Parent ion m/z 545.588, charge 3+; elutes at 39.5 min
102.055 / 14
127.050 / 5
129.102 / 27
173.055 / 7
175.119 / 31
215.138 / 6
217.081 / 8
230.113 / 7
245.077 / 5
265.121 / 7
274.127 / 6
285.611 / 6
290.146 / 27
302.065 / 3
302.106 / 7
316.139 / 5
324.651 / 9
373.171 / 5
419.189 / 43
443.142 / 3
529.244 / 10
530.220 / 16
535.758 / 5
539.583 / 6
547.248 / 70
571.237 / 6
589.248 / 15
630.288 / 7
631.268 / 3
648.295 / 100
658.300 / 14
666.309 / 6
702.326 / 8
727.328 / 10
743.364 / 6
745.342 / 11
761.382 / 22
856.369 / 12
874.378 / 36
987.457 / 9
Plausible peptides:
  GDIKDESELTQEDR - 0.99
Mods: none | Formula: C65H107N19O30 | Calculated monoisotopic mass: 1633.7431 Da | Backbone bonds with an ion: 9 of 13 | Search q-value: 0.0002 | Precursor neutral mass: 1633.742 Da | Order taken from the database: G1-D2, I3-E6
Ion assignments: 102.055: imm. E, 173.055: b2, 175.119: y1, 215.138: int(LT), 217.081: int(ES), 230.113: int(TQ), 245.077: int(DE), 265.121: y4-H2O^2, 274.127: y4^2, 290.146: y2, 316.139: y5-NH3^2, 324.651: y5^2, 373.171: b7^2, 419.189: y3, 530.220: y4-NH3, 535.758: b10-H2O^2, 539.583: prec-H2O^3, 547.248: y4, 630.288: y5-H2O, 631.268: y5-NH3, 648.295: y5, 658.300: b6, 666.309: y11-H2O^2, 727.328: b7-H2O, 743.364: y6-H2O, 745.342: b7, 761.382: y6, 856.369: b8-H2O, 874.378: b8, 987.457: b9

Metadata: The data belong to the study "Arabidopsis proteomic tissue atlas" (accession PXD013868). In terms of species, the sample is from Arabidopsis thaliana. Digestion protease: trypsin. Instrument: Q Exactive HF, HCD.